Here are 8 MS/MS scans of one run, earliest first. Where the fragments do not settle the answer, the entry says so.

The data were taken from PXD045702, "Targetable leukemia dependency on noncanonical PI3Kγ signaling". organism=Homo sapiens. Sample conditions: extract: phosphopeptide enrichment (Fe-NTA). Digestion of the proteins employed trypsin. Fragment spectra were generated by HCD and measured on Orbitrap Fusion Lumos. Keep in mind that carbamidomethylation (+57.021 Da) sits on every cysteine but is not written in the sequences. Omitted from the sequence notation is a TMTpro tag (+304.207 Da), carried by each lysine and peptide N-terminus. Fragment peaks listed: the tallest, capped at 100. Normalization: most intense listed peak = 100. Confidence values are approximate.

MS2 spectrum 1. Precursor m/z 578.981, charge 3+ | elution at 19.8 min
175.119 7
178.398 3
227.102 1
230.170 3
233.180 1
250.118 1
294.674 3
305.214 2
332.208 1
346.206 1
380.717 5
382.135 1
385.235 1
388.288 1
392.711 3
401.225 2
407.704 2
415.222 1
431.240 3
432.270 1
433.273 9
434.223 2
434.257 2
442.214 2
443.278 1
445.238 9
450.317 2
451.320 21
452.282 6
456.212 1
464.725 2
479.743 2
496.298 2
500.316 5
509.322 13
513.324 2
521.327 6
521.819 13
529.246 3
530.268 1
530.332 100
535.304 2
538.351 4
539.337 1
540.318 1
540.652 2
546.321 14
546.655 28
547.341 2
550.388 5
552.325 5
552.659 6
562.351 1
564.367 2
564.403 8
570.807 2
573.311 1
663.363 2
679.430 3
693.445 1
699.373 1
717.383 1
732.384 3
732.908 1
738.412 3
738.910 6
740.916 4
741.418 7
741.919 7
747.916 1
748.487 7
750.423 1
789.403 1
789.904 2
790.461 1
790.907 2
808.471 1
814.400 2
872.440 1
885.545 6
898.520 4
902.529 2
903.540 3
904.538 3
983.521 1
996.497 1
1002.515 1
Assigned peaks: y1 +K = 451.320; y2 +S = 538.351; y4 +PL = 748.487; b3 2+ +TRE = 346.206; y2-NH3 = 521.327; b4-H3PO4 2+ = 380.717; b5-H3PO4 2+ = 445.238; parent-H3PO4 3+ = 546.321; parent-NH3 3+ = 573.311; tag ion = 305.214; parent-H3PO4 3+ isotope = 546.655
Top hit: TRES[+79.9663]EPLSK, probability 95%
PTMs: phosphorylation on S4 | Species: Homo sapiens | Precursor neutral mass: 1733.921 Da

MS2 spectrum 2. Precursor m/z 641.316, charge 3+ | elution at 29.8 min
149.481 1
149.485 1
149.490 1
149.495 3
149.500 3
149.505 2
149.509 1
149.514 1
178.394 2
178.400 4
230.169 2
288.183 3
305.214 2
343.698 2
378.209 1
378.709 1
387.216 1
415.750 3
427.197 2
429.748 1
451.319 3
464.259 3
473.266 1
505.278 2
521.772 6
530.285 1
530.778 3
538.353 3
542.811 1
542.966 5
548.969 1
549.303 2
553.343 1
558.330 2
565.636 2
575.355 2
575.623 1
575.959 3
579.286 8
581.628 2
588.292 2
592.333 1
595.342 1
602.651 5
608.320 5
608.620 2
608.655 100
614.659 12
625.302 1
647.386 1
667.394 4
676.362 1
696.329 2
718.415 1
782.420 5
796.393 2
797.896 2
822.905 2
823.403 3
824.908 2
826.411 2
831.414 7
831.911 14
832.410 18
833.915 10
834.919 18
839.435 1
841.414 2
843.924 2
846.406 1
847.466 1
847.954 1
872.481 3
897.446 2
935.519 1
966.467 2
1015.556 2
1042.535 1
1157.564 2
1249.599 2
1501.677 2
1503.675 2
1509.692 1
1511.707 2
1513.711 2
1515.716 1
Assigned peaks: y1 +K = 451.319; y2 +S = 538.353; y3 +E = 667.394; y4 +D = 782.420; y5 +D = 897.446; b2 +RN = 575.355; b2 2+ = 288.183; b4 2+ +PW = 429.748; y6-H3PO4 = 966.467; y8-H3PO4 = 1249.599; y8-H3PO4 2+ = 625.302; b2-NH3 = 558.330; b5-H3PO4 2+ = 464.259; b6-H3PO4 = 1042.535; b6-H3PO4 2+ = 521.772; b7-H3PO4 = 1157.564; b7-H3PO4 2+ = 579.286; parent-H3PO4 3+ = 608.655; tag ion = 305.214
Top hit: RNPWS[+79.9663]DDESK, probability 99%
PTMs: phosphorylation on S5 | Species: Homo sapiens | Precursor neutral mass: 1920.926 Da

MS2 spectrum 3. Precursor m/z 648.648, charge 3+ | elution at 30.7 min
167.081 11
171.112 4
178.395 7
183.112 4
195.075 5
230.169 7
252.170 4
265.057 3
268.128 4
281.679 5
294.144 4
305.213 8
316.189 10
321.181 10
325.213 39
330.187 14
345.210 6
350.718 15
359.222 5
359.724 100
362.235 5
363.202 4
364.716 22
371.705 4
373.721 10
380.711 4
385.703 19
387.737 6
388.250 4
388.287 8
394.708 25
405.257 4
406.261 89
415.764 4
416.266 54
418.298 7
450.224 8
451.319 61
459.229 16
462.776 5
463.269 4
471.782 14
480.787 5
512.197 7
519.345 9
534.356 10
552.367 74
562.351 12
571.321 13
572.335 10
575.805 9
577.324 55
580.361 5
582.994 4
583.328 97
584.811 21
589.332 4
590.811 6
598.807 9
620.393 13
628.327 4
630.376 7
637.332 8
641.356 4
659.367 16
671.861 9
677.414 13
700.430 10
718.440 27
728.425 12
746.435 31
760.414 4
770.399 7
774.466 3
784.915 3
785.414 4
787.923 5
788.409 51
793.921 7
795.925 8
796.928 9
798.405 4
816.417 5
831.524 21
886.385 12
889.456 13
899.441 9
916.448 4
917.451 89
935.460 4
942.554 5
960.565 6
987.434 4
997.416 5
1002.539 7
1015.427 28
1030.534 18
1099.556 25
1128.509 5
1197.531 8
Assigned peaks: y1 +K = 451.319; y2 +T = 552.367; y3 2+ +P = 325.213; y4 +S[+79.9663] = 816.417; b1 +T = 406.261; b5 = 886.385; b6 +E = 1015.427; b7 +I = 1128.509; y2-H2O = 534.356; y4-H3PO4 = 718.440; y4-H2O = 798.405; y4-H3PO4 2+ = 359.724; y5-H3PO4 = 831.524; y5-H3PO4 2+ = 416.266; y6-H3PO4 = 960.565; y6-H3PO4 2+ = 480.787; b3-H3PO4 = 572.335; b4-H3PO4 = 659.367; b5-H3PO4 = 788.409; b6-H3PO4 = 917.451; b6-H2O = 997.416; b7-H3PO4 = 1030.534; b8-H3PO4 = 1197.531; a6 = 987.434; int PS[+79.9663] = 265.057; tag ion = 305.213
Top hit: TPS[+79.9663]SEEIS[+79.9663]PTK, probability 55%; or TPSS[+79.9663]EEIS[+79.9663]PTK, probability 40%
Species: Homo sapiens | Precursor neutral mass: 1942.922 Da

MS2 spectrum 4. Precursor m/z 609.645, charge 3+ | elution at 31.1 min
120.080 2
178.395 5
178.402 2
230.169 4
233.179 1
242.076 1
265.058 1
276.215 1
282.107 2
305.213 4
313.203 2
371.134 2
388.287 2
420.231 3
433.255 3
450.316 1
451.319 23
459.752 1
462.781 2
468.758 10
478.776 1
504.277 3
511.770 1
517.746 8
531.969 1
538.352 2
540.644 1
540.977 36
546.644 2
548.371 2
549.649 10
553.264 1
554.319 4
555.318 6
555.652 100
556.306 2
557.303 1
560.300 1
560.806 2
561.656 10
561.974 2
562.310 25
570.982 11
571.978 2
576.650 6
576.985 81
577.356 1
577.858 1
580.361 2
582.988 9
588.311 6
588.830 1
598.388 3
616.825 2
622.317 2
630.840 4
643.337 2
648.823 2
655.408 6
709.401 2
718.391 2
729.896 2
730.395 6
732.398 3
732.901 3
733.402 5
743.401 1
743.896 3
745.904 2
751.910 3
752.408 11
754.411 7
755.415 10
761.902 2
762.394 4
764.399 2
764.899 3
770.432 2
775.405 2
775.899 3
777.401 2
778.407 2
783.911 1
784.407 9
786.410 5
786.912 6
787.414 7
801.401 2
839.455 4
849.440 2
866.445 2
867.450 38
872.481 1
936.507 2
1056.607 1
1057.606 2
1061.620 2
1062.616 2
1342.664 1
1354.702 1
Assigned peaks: y1 +K = 451.319; y2 +E = 580.361; y3 +E = 709.401; y4 2+ +R = 433.255; y6 2+ +IE = 554.319; y7-H3PO4 2+ = 588.830; b3-H3PO4 = 622.317; parent-H3PO4 3+ = 576.985; parent-CH4SO 3+ = 588.311; tag ion = 305.213
Top hit: M[+15.9949]TS[+79.9663]IEREEK, probability 90%; or M[+15.9949]T[+79.9663]SIEREEK, probability 10%
PTMs: oxidation on M1 and phosphorylation on S3 | Species: Homo sapiens | Precursor neutral mass: 1825.913 Da

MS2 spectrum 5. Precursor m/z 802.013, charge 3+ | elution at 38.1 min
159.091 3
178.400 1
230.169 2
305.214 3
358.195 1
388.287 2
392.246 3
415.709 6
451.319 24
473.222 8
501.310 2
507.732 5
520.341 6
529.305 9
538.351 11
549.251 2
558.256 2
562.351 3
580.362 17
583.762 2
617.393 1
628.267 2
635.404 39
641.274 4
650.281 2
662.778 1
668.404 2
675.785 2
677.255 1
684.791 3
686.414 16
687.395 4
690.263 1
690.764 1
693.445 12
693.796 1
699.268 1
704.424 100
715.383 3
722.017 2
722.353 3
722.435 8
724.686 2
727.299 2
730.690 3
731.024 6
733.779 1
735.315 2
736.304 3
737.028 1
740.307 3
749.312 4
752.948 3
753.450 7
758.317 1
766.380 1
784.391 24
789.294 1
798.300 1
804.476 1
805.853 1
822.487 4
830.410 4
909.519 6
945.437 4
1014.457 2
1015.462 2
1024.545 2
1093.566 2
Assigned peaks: y1 +K = 451.319; y2 +E = 580.362; y3 +L = 693.445; y4 +E = 822.487; y5 +S = 909.519; y6 +D = 1024.545; b1 +S = 392.246; b2 +H = 529.305; b3 +W = 715.383; b3 2+ = 358.195; b4 +D = 830.410; b4 2+ = 415.709; b5 +D = 945.437; b5 2+ = 473.222; y2-H2O = 562.351; y4-H2O = 804.476; y7-H3PO4 = 1093.566; b6-H3PO4 = 1014.457; b6-H3PO4 2+ = 507.732; b7-H3PO4 2+ = 558.256; b9-H3PO4 2+ = 699.268; a2 = 501.310; imm W = 159.091; tag ion = 305.214; b6-H3PO4 isotope = 1015.462
Top hit: SHWDDS[+79.9663]TS[+79.9663]DSELEK, probability 95%
PTMs: phosphorylation on S6 and phosphorylation on S8 | Species: Homo sapiens | Precursor neutral mass: 2403.017 Da

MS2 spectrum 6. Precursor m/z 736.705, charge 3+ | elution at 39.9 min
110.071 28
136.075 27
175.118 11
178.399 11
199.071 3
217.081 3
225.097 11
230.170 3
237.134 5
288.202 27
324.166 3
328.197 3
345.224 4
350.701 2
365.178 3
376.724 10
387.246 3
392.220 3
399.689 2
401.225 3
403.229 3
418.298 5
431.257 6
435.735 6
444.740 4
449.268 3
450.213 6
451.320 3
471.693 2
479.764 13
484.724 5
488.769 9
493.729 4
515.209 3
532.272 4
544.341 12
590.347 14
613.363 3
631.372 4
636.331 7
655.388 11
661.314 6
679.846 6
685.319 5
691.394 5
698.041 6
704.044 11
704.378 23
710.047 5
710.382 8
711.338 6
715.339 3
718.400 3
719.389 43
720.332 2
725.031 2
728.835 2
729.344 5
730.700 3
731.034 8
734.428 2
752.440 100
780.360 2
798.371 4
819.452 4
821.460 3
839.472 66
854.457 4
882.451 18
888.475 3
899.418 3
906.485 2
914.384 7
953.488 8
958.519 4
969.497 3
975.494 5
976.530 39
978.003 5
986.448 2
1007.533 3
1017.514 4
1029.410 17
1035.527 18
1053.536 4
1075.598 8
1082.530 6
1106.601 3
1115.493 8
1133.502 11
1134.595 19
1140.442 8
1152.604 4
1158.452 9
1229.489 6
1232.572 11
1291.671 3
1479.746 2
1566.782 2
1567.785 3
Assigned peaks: y1 +R = 175.118; y2 +L = 288.202; y3 +G = 345.224; y6 +PNV = 655.388; y6 2+ = 328.197; y7 +P = 752.440; y7 2+ = 376.724; y8 +S = 839.472; y9 +H = 976.530; y9 2+ = 488.769; y10 +V = 1075.598; y12 +SE = 1291.671; y14 +ST = 1479.746; y15 +S = 1566.782; b4 = 729.344; b8 = 1133.502; b9 +V = 1232.572; b10 2+ +H = 685.319; b11 2+ +S = 728.835; y8-H2O = 821.460; y9-H2O = 958.519; y9-H2O 2+ = 479.764; b2-H3PO4 = 431.257; b3-H3PO4 = 544.341; b4-H3PO4 = 631.372; b4-H2O = 711.338; b5-H3PO4 = 718.400; b5-H2O = 798.371; b6-H3PO4 = 819.452; b6-H2O = 899.418; b7-H3PO4 = 906.485; b7-H2O = 986.448; b8-H3PO4 = 1035.527; b8-H2O = 1115.493; b9-H3PO4 = 1134.595; b10-H3PO4 2+ = 636.331; b11-H3PO4 2+ = 679.846; parent-H3PO4 3+ = 704.044; parent-H2O 3+ = 730.700; parent-NH3 3+ = 731.034; int SE-H2O = 199.071; int SE = 217.081; int HS = 225.097; int VH = 237.134; int VHS = 324.166; imm H = 110.071; parent-H3PO4 3+ isotope = 704.378; y15 isotope = 1567.785
Top hit: GS[+79.9663]ISSTSEVHSPPNVGLR, probability 95%
PTMs: phosphorylation on S2 | Species: Homo sapiens | Precursor neutral mass: 2207.093 Da

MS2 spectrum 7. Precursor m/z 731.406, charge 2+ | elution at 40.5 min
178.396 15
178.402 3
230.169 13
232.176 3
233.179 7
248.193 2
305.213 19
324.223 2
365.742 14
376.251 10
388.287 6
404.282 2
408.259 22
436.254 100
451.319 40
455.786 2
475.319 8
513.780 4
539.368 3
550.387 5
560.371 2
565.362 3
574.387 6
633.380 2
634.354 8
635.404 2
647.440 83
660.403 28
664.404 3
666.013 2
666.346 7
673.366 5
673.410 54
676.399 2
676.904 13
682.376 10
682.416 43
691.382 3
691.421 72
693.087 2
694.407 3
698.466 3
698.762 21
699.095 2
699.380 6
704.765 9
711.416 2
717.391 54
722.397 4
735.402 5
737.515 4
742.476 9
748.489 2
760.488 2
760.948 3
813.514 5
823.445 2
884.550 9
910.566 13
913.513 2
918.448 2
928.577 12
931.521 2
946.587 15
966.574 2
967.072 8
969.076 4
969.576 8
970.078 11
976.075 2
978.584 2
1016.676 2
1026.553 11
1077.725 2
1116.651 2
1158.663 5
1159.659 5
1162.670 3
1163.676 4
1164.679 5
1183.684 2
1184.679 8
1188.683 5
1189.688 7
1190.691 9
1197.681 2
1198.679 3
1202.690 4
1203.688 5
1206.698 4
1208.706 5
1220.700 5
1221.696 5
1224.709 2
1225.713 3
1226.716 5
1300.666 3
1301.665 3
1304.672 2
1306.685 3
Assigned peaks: y1 +K = 451.319; y2 +V = 550.387; y3 +P = 647.440; y6 +PTT[+79.9663] = 1026.553; y6 2+ = 513.780; b1 +M = 436.254; b3 +PT = 634.354; y4-H3PO4 2+ = 365.742; y6-H3PO4 = 928.577; b4-H3PO4 = 717.391; b6-H3PO4 = 913.513; a1 = 408.259; parent-H3PO4 2+ = 682.416; parent-H2O 2+ = 722.397; tag ion = 305.213
Top hit: MPTT[+79.9663]PVK, probability 98%
PTMs: phosphorylation on T4 | Species: Homo sapiens | Precursor neutral mass: 1460.797 Da

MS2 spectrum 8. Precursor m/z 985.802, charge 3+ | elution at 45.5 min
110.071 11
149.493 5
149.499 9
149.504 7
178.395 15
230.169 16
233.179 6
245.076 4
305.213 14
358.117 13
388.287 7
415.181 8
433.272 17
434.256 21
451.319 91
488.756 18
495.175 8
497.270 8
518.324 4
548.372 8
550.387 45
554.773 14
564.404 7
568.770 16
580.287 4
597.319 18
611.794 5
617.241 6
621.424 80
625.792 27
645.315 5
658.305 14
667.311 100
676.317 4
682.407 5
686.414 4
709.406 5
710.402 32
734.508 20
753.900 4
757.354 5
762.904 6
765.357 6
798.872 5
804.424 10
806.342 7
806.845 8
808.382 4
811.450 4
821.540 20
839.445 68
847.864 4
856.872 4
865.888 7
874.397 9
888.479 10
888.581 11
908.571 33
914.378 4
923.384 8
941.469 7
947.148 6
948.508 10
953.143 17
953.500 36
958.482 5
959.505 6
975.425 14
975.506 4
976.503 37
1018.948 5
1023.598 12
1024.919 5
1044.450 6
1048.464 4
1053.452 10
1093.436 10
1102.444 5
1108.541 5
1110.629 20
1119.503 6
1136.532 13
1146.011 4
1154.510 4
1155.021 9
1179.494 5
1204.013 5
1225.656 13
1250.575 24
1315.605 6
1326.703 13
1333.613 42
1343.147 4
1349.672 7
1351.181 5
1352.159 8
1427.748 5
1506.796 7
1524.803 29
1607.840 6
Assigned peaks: y1 +K = 451.319; y2 +V = 550.387; y3 +A = 621.424; y4 +I = 734.508; y5 +S = 821.540; y6 +S = 908.571; y7 +D = 1023.598; y8 +S = 1110.629; y9 +D = 1225.656; y10 +T = 1326.703; y11 +T = 1427.748; y12 +P = 1524.803; y12 2+ = 762.904; b1 +E = 434.256; b2 +Y = 597.319; b3 +I = 710.402; b4 +E = 839.445; b5 +H = 976.503; b5 2+ = 488.756; b6 +C = 1136.532; b6 2+ = 568.770; b7 +N = 1250.575; b7 2+ = 625.792; b12 2+ = 923.384; y12-H2O = 1506.796; y12-H2O 2+ = 753.900; y13-H3PO4 = 1607.840; y13-H3PO4 2+ = 804.424; b8-H3PO4 = 1333.613; b8-H3PO4 2+ = 667.311; b10-H2O 2+ = 806.342; b11-H2O 2+ = 856.872; b12-H3PO4 2+ = 874.397; b12-H2O 2+ = 914.378; b14-H3PO4 2+ = 975.425; b15-H3PO4 2+ = 1018.948; b16-H2O 2+ = 1102.444; b18-H3PO4 2+ = 1154.510; a3 = 682.407; a4 = 811.450; a5 = 948.508; a6 = 1108.541; parent-H3PO4 3+ = 953.143; int PTTD = 415.181; int PTTDSD = 617.241; imm H = 110.071; tag ion = 305.213; b10-H2O 2+ isotope = 806.845; b18-H3PO4 2+ isotope = 1155.021
Top hit: EYIEHCNT[+79.9663]PTTDSDSSIAVK, probability 99%
PTMs: phosphorylation on T8 | Species: Homo sapiens | Precursor neutral mass: 2954.384 Da